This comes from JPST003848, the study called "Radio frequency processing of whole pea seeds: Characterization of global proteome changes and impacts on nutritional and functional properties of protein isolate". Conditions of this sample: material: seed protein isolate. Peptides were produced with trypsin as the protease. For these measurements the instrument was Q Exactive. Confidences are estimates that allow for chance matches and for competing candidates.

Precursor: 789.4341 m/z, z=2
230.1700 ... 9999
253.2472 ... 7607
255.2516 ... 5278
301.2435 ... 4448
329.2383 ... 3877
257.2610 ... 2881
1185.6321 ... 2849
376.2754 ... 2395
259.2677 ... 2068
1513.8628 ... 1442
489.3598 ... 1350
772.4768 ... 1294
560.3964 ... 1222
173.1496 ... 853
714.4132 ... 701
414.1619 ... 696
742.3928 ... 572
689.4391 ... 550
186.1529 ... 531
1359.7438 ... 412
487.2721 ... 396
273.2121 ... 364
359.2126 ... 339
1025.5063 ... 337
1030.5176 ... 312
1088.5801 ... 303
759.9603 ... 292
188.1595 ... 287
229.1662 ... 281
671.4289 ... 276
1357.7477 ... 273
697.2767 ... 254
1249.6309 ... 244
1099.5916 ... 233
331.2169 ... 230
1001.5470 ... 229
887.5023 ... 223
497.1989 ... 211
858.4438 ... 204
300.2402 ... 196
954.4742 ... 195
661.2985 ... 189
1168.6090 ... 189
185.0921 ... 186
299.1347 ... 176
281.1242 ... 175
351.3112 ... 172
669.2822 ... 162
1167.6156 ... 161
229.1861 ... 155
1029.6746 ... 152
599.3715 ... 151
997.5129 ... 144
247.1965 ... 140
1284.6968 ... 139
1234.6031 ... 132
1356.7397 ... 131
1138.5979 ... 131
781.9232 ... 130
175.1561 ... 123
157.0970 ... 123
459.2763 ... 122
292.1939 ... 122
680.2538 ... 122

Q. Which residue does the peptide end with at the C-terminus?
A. K (lysine).

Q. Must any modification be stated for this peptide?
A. Yes; a TMT 6/10/11-plex tag on the N-terminus, oxidation on M6 and a TMT 6/10/11-plex tag on K10.

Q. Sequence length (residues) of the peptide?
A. 10 amino acid residues.

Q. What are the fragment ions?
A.
376.2754	y1 +K[TMT6plex]
489.3598	y2 +L
560.3964	y3 +A
689.4391	y4 +E
1249.6309	y9
329.2383	b1 +[TMT6plex]-V
742.3928	b5
671.4289	y4-H2O
772.4768	y5-CH4SO
887.5023	y6-CH4SO
1001.5470	y7-CH4SO
1088.5801	y8-CH4SO
1185.6321	y9-CH4SO
954.4742	b7-CH4SO
1025.5063	b8-CH4SO
1138.5979	b9-CH4SO
301.2435	a1
281.1242	int(PSN-H2O)
299.1347	int(PSN)
414.1619	int(PSND)
230.1700	whole tag

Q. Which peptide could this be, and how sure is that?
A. [TMT6plex]-VPSNDM[Oxidation]EALK[TMT6plex], 0.99

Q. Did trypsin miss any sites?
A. No missed cleavages.